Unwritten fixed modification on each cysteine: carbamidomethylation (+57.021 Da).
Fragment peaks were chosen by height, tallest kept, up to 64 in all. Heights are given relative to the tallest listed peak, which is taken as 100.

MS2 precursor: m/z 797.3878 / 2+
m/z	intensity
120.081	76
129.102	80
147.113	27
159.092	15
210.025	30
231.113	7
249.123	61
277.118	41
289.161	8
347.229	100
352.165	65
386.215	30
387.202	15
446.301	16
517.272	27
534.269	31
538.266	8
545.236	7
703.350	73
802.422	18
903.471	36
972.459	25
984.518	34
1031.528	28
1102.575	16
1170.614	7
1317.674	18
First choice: EFTNAQTVWLDRN
Confidence in the match: 0.99
Modified residues: none; Calculated mass: 1592.7583 Da; Share of listed intensity explained: 49%; From protein: NAD+-dependent succinate semialdehyde dehydrogenase (sad-II, Q88I50); Location: 449-461; Observed mass: 1592.761 Da
Fragment annotation:
120.081	76	immonium F
129.102	80	unassigned
147.113	27	unassigned
159.092	15	immonium W
210.025	30	unassigned
231.113	7	unassigned
249.123	61	a2
277.118	41	b2
289.161	8	y2
347.229	100	unassigned
352.165	65	unassigned
386.215	30	unassigned
387.202	15	int TVW
446.301	16	unassigned
517.272	27	y4
534.269	31	unassigned
538.266	8	unassigned
545.236	7	b5-H2O
703.350	73	y5
802.422	18	y6
903.471	36	y7
972.459	25	unassigned
984.518	34	unassigned
1031.528	28	y8
1102.575	16	y9
1170.614	7	unassigned
1317.674	18	y11

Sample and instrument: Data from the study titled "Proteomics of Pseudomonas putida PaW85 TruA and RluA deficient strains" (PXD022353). The sample material stems from Pseudomonas putida KT2440. Conditions of this sample: strain: PaW85 (KT2440 isogenic); material: whole cells; genotype: truA deletion; medium: M9 glucose + casamino acids; time: mid-log phase. Protein cleavage by trypsin. Spectra were acquired on LTQ Orbitrap XL.